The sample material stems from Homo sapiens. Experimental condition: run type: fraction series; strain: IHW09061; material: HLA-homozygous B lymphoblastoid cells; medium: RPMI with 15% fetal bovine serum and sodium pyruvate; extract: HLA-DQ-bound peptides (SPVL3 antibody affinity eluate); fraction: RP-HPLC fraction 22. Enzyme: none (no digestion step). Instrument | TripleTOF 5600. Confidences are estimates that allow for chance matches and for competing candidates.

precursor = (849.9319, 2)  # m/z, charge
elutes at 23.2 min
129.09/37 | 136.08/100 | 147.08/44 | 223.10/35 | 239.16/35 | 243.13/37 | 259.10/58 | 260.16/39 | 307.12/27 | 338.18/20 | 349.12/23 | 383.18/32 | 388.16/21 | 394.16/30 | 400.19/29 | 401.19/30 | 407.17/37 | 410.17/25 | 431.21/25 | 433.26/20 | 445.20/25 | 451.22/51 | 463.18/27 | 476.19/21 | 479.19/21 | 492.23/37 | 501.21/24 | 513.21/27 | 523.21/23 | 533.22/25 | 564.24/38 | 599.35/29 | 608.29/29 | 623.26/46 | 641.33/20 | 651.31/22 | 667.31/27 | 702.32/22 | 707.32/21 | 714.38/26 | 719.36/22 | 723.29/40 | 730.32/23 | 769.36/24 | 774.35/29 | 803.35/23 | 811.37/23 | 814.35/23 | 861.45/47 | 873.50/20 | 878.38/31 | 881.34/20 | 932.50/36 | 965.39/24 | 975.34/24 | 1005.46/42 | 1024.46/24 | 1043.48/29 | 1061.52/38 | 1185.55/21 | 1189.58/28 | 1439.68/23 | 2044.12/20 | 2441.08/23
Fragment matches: immonium Y (136.08), b8 (861.45), y1 (147.08), y2 (260.16), b10 (1061.52), y4-H2O (492.23), y2-NH3 (243.13), b9 (932.50), b6 (599.35), b11 (1189.58), internal-DFAE (463.18), b7 (714.38), b13 (1439.68)
Possible identities:
  AAKNLTDFAEQYSIQ 0.99
Molecular formula: C75H115N19O26
Monoisotopic mass: 1697.8261 Da
Intensity explained: 27%
Bond coverage: 8 of 14
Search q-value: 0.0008
From protein: Apolipoprotein B-100 (APOB, P04114)
Protein positions: 2557-2571
Measured neutral mass: 1697.849 Da